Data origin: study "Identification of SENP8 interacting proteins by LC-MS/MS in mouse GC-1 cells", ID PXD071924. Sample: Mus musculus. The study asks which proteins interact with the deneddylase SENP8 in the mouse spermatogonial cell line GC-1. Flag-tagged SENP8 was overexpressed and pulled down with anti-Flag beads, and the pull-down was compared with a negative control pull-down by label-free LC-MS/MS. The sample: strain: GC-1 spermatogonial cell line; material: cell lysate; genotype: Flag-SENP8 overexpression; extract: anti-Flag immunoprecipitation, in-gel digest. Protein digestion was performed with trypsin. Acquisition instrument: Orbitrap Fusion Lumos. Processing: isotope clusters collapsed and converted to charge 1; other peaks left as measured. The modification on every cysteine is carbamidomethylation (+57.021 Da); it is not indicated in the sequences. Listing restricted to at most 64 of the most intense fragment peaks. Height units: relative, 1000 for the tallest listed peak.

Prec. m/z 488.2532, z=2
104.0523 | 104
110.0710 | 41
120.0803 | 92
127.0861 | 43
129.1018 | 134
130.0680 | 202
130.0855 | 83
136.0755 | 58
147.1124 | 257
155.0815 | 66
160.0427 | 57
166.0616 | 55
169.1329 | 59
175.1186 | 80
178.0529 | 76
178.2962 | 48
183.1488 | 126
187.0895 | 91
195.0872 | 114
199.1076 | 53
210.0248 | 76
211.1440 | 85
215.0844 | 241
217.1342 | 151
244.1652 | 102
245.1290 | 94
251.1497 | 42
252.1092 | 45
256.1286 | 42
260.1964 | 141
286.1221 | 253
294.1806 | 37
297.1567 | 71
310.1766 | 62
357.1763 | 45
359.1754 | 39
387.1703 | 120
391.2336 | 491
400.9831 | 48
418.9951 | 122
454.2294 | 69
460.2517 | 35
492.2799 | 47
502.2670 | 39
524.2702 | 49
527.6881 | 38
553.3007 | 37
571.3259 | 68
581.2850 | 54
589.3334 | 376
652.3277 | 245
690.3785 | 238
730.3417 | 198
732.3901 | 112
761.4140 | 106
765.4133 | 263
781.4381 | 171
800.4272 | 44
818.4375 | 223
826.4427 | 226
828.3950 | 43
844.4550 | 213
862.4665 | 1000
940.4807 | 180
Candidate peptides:
#1 (+26)-MGATPTPFK, probability 85%
#2 something else, probability 15%
Calculated monoisotopic mass: 974.4895 Da
Bond coverage: 8 of 8
Protein's organism: Mus musculus
Residues whose order the peaks leave open: none
Annotated peaks: immonium M 104.0523, immonium F 120.0803, y1-H2O 129.1018, a1 130.0680, y1-NH3 130.0855, y1 147.1124, a2 187.0895, b2 215.0844, b3 286.1221, y2 294.1806, a4 359.1754, b4 387.1703, y3 391.2336, y4 492.2799, y5-H2O 571.3259, y5 589.3334, y6 690.3785, y7 761.4140, y8-H2O 800.4272, y8 818.4375